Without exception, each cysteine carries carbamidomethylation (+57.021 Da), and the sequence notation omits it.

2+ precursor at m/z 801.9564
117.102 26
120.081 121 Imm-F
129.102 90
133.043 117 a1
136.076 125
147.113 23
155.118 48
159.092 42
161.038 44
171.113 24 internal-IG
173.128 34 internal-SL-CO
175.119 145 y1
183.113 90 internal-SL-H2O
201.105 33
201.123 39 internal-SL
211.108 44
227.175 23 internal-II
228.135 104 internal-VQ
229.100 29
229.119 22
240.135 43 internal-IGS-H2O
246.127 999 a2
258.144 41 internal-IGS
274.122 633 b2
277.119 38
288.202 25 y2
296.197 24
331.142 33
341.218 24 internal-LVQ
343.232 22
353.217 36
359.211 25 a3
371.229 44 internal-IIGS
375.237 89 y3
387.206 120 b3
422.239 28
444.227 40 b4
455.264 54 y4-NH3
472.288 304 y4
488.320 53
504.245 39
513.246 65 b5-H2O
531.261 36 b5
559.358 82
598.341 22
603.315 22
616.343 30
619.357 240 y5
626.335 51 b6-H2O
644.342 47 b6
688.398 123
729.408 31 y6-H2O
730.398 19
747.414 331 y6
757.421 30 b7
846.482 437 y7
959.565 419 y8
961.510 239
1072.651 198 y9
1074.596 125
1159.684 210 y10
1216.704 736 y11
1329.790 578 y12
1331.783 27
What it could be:
#1 CIIGSLLVQFPSLR (prob. 0.99)
Theoretical neutral mass: 1601.8963 Da
Matched intensity: 81%
Bond coverage: 12 of 13
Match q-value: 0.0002
Protein's organism: Nematostella vectensis
Order not fixed by the main ion series: C1-I2

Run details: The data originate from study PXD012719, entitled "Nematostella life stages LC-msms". The sample was taken from Nematostella vectensis. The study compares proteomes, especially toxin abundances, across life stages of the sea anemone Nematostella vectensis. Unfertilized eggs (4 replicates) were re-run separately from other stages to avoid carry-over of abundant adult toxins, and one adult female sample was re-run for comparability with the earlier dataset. Peptides were generated by digestion with trypsin. Spectrometer: Q Exactive. Fragment m/z values are singly charged equivalents where a charge could be assigned, and as recorded otherwise.